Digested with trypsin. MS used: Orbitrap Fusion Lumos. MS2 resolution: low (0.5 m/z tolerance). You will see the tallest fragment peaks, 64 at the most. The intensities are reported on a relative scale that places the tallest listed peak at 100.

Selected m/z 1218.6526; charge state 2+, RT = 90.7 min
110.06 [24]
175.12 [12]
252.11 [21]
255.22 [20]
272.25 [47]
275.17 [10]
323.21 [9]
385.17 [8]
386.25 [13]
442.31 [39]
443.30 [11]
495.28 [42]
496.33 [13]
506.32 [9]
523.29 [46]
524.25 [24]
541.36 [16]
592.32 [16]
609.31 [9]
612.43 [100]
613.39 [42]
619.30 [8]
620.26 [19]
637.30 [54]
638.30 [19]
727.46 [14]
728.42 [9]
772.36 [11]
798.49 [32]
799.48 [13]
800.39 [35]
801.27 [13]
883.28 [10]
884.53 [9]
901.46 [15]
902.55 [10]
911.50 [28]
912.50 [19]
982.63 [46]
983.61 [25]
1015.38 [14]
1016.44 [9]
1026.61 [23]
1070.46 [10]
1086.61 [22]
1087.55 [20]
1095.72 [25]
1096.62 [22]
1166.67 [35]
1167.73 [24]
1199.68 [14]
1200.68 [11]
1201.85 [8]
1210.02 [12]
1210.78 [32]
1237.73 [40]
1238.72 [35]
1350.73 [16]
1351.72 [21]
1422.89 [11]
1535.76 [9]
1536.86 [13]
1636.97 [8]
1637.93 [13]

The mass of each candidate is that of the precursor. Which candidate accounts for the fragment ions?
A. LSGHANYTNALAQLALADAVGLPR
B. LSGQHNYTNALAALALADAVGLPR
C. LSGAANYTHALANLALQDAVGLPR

Answer: B
Matched b and y ions: 13 for A, 26 for B and 9 for C.

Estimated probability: 0.99
Ions assigned: {"immonium H": 110.06, "y1": 175.12, "y2-NH3": 255.22, "y2": 272.25, "y3": 385.17, "b4": 386.25, "y4": 442.31, "y4+i": 443.30, "a5": 495.28, "b5-NH3": 506.32, "b5": 523.29, "y5": 541.36, "a6": 609.31, "y6": 612.43, "y6+i": 613.39, "b6-H2O": 619.30, "b6-NH3": 620.26, "b6": 637.30, "b6+i": 638.30, "y7": 727.46, "a7": 772.36, "y8": 798.49, "y8+i": 799.48, "b7": 800.39, "b7+i": 801.27, "b8-NH3": 884.53, "b8": 901.46, "b8+i": 902.55, "y9": 911.50, "y9+i": 912.50, "y10": 982.63, "y10+i": 983.61, "b9": 1015.38, "b9+i": 1016.44, "b10": 1086.61, "y11": 1095.72, "y11+i": 1096.62, "y12": 1166.67, "y12+i": 1167.73, "b11": 1199.68, "b11+i": 1200.68, "y13": 1237.73, "y13+i": 1238.72, "y14": 1350.73, "y17": 1636.97}